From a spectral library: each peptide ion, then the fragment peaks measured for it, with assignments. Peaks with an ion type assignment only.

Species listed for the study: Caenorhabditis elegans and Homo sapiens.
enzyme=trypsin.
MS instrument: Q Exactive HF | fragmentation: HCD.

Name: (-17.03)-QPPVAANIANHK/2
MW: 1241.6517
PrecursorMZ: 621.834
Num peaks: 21
86.097 77 imm. L/I
87.056 10 imm. N
101.071 21 imm. Q
110.072 48 imm. H
129.103 100 y1-H2O
130.086 29 y1-NH3
147.113 57 y1
181.097 25 a2
209.092 30 b2
268.166 10 int PVA
284.171 11 y2
306.146 9 b3
377.218 12 a4
398.213 11 y3
405.218 16 b4
469.254 15 y4
476.251 9 b5
696.376 10 y6
767.420 15 y7
838.460 13 y8
1034.578 9 y10
How sure: very high

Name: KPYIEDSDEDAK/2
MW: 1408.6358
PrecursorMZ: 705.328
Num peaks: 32
101.108 15 a1
102.055 14 imm. E
129.103 100 y1-H2O
130.087 47 y1-NH3
136.076 49 imm. Y
147.113 74 y1
159.076 10 int DA-CO
187.072 10 int DA
200.140 8 y2-H2O
201.124 14 y2-NH3
209.128 11 b2-NH3
218.150 82 y2
226.155 32 b2
233.129 31 int PY-CO
245.077 10 int ED
261.124 36 int PY
333.176 12 y3
371.206 22 b3-H2O
374.207 11 int PYI
389.220 9 b3
462.220 18 y4
502.300 11 b4
664.279 22 y6
696.320 27 parent-H2O++
746.366 10 b6
779.306 11 y7
908.345 27 y8
948.429 10 b8
1021.430 34 y9
1184.501 28 y10
1192.495 20 b10
1281.547 40 y11
How sure: very high